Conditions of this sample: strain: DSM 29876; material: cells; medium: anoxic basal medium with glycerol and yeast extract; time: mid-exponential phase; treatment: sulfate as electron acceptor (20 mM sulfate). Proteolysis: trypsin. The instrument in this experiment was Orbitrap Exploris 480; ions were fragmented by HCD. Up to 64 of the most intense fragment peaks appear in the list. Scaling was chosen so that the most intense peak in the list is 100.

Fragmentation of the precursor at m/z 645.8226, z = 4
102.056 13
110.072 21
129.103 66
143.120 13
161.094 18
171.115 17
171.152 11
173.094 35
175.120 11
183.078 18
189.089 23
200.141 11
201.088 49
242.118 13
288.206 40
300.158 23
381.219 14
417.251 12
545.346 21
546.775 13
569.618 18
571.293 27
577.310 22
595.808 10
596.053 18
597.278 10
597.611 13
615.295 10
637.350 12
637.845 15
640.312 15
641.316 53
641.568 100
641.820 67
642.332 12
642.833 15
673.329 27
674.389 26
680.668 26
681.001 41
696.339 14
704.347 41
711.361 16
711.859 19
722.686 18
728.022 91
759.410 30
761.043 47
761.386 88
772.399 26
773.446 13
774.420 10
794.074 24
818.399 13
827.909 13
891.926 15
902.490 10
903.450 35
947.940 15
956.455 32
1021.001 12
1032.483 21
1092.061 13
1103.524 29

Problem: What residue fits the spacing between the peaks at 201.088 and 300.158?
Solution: The observed gap, 99.070, agrees with the residue mass of valine (V), 99.068.

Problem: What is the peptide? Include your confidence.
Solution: {"EAVVAAKEETMHMHNEVEKEIR": "99%"}

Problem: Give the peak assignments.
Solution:
mz,ion
102.06,a1
110.07,imm. H
143.12,int(AV-28)
171.12,int(AV)
173.09,a2
175.12,y1
183.08,b2-18
200.14,int(AK)
201.09,b2
288.21,y2
300.16,b3
381.22,b4-18
417.25,y3
545.35,y4
571.29,b11-18^2+
577.31,y9^2+
595.81,y20^4+
596.05,y20^4+ isotope
640.31,b12-17^2+
641.32,precursor-18^4+
641.57,precursor-17^4+
641.82,precursor-17^4+ isotope
642.83,y10^2+
674.39,y5
680.67,y16^3+
681.00,y16^3+ isotope
704.35,y17^3+
711.36,y11^2+
711.86,y11^2+ isotope
728.02,y18^3+
761.04,y19^3+
773.45,y6
794.07,y20^3+
818.40,y13-18^2+
891.93,y14^2+
902.49,y7
947.94,y15-17^2+
956.46,y15^2+